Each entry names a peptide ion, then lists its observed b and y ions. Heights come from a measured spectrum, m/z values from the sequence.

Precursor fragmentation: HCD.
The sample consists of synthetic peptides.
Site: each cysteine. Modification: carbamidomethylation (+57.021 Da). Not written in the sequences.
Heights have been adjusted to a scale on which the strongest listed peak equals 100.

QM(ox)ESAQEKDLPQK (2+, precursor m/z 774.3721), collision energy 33
147.113 | 12 y1
275.171 | 9 y2
276.101 | 13 b2
372.224 | 100 y3
405.144 | 3 b3
485.308 | 40 y4
528.788 | 4 y9^2
563.213 | 2 b5
572.304 | 8 y10^2
600.335 | 13 y5
636.825 | 6 y11^2
701.319 | 5 b12^2
710.343 | 4 y12^2
728.430 | 15 y6
820.314 | 2 b7
857.473 | 16 y7
985.531 | 11 y8
1056.568 | 14 y9
1063.436 | 5 b9
1143.600 | 17 y10
1176.520 | 8 b10
1272.643 | 19 y11

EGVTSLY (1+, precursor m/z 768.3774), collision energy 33
182.081 | 30 y1
187.071 | 35 b2
286.140 | 46 b3
295.165 | 100 y2
387.187 | 32 b4
474.219 | 69 b5
587.304 | 10 b6

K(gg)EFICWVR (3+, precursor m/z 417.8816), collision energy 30
175.119 | 35 y1
274.187 | 23 y2
310.652 | 7 y4^2
367.194 | 2 y5^2
372.188 | 18 b2
460.267 | 62 y3
519.256 | 61 b3
620.297 | 100 y4
632.340 | 15 b4
733.381 | 14 y5
792.371 | 3 b5
880.450 | 3 y6

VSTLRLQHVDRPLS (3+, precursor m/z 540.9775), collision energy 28
106.050 | 2 y1
110.071 | 5 immonium H
187.108 | 12 b2
399.745 | 1 b7^2
412.225 | 10 y7^2
468.275 | 19 b8^2
472.288 | 5 y4
517.809 | 6 b9^2
532.796 | 1 y9^2
557.341 | 1 b5
575.322 | 1 b10^2
587.315 | 16 y5
610.847 | 5 y10^2
653.373 | 1 b11^2
667.389 | 10 y11^2
670.425 | 1 b6
686.383 | 15 y6
717.912 | 58 y12^2
758.441 | 2 b13^2
761.428 | 100 y13^2
798.483 | 9 b7
823.442 | 5 y7
935.542 | 2 b8

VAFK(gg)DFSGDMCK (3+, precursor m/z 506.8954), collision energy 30
147.113 | 16 y1
171.113 | 57 b2
277.109 | 3 y4^2
307.143 | 47 y2
318.181 | 4 b3
349.136 | 8 y6^2
422.670 | 2 y7^2
438.184 | 45 y3
553.211 | 25 y4
560.319 | 2 b4
601.252 | 48 y9^2
610.232 | 96 y5
674.787 | 70 y10^2
697.264 | 100 y6
710.305 | 22 y11^2
822.414 | 5 b6
844.333 | 41 y7
959.360 | 86 y8
1201.498 | 10 y9

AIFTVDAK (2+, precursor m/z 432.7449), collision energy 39
147.113 | 39 y1
185.128 | 25 b2
218.150 | 100 y2
333.177 | 63 y3
432.245 | 26 y4
433.245 | 3 b4
533.293 | 29 y5
680.361 | 25 y6

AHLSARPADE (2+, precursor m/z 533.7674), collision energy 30
148.060 | 8 y1
209.103 | 100 b2
263.087 | 2 y2
322.187 | 28 b3
367.209 | 2 b7^2
409.219 | 3 b4
431.177 | 6 y4
460.241 | 8 b9^2
498.249 | 39 y9^2
587.278 | 5 y5
636.358 | 3 b6
658.315 | 8 y6
745.348 | 60 y7
804.448 | 1 b8
858.432 | 92 y8

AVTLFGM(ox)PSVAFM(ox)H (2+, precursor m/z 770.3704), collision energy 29
156.077 | 36 y1
171.113 | 24 b2
272.160 | 56 b3
303.112 | 17 y2
385.245 | 15 b4
402.689 | 3 y7^2
450.181 | 20 y3
476.207 | 3 y8^2
521.218 | 31 y4
532.313 | 5 b5
578.252 | 10 y10^2
589.334 | 6 b6
620.286 | 9 y5
634.794 | 5 y11^2
685.318 | 5 y12^2
707.318 | 6 y6
736.370 | 7 b7
804.371 | 100 y7
951.406 | 9 y8
1008.428 | 48 y9
1155.496 | 36 y10
1268.580 | 7 y11
1369.628 | 4 y12

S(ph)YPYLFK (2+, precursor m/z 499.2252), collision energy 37
147.113 | 36 y1
294.181 | 62 y2
334.194 | 51 y5^2
407.265 | 47 y3
415.726 | 2 y6^2
570.329 | 44 y4
667.381 | 100 y5
830.445 | 4 y6

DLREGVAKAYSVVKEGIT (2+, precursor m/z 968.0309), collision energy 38
120.066 | 6 y1
229.118 | 10 b2
233.150 | 6 y2
290.171 | 3 y3
385.219 | 29 b3
470.764 | 42 b9^2
514.262 | 16 b4
547.309 | 69 y5
552.296 | 16 b10^2
571.283 | 9 b5
595.812 | 21 b11^2
645.346 | 21 b12^2
646.377 | 15 y6
670.352 | 57 b6
694.880 | 9 b13^2
741.389 | 100 b7
758.928 | 19 b14^2
823.449 | 24 b15^2
851.960 | 57 b16^2
869.484 | 63 b8
908.502 | 16 b17^2
910.517 | 6 y17^2
940.521 | 37 b9
1103.584 | 17 b10
1190.616 | 19 b11
1289.685 | 28 b12
1388.753 | 19 b13

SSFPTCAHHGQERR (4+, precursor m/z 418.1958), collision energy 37
166.114 | 10 y2^2
175.071 | 18 b2
175.119 | 59 y1
307.158 | 6 y7^3
323.175 | 12 y5^2
330.837 | 1 y8^3
331.220 | 14 y2
384.181 | 6 y9^3
391.704 | 30 y6^2
417.863 | 8 y10^3
450.214 | 10 y11^3
460.234 | 29 y7^2
495.752 | 40 y8^2
575.768 | 64 y9^2
626.292 | 100 y10^2
645.343 | 12 y5
674.818 | 18 y11^2
782.402 | 8 y6

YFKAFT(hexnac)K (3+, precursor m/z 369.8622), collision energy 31
147.113 | 100 y1
311.139 | 37 b2
439.234 | 8 b3
510.271 | 30 b4
657.340 | 14 b5